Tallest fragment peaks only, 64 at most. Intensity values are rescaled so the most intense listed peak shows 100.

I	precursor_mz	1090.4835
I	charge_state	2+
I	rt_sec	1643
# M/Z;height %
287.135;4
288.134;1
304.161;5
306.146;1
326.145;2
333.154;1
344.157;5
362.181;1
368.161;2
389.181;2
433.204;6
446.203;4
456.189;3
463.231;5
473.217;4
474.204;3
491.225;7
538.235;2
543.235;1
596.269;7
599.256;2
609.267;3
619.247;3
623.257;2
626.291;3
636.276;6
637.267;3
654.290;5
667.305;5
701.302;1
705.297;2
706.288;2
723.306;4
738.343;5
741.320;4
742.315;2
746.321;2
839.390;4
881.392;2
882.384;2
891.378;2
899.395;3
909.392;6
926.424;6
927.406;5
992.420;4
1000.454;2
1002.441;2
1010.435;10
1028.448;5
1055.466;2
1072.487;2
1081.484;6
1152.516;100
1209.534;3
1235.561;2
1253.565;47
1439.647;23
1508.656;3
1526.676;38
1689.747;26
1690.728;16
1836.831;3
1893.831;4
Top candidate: TGQGFYSWTPESTAAYEER
Confidence in the match: very strong, 99%
PTMs: none; Precursor mass error: +1.4 ppm; Explained intensity: 85%; Bond coverage: 15 of 18; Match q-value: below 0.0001; Source protein: 3-hydroxyacyl-CoA dehydrogenase (MXAN_2179, Q1DAC1); Location: 276-294; Protein's organism: Myxococcus xanthus; Precursor neutral mass: 2178.952 Da; Order taken from the database: T1-Q3, E18-R19
Marked peaks:
| m/z | ion |
|---|---|
| 287.135 | b3 |
| 288.134 | internal WT |
| 304.161 | y2 |
| 306.146 | internal AAY |
| 326.145 | b4-H2O |
| 333.154 | internal QGF |
| 344.157 | b4 |
| 368.161 | internal GFY |
| 433.204 | y3 |
| 463.231 | a5 |
| 473.217 | b5-H2O |
| 474.204 | b5-NH3 |
| 491.225 | b5 |
| 596.269 | y4 |
| 626.291 | a6 |
| 636.276 | b6-H2O |
| 637.267 | b6-NH3 |
| 654.290 | b6 |
| 667.305 | y5 |
| 723.306 | b7-H2O |
| 738.343 | y6 |
| 741.320 | b7 |
| 839.390 | y7 |
| 909.392 | b8-H2O |
| 926.424 | y8 |
| 927.406 | b8 |
| 1000.454 | a9 |
| 1002.441 | y17-H2O²⁺ |
| 1010.435 | b9-H2O |
| 1028.448 | b9 |
| 1055.466 | y9 |
| 1081.484 | prec-H2O²⁺ |
| 1152.516 | y10 |
| 1235.561 | y11-H2O |
| 1253.565 | y11 |
| 1439.647 | y12 |
| 1508.656 | y13-H2O |
| 1526.676 | y13 |
| 1689.747 | y14 |
| 1893.831 | y16 |

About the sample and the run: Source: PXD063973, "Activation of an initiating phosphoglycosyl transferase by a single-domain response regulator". Species sampled: Myxococcus xanthus DK 1622. Experimental condition: strain: DK1622 background; material: cells. The sample was digested using trypsin. Instrument and fragmentation method: Orbitrap Exploris 480, HCD.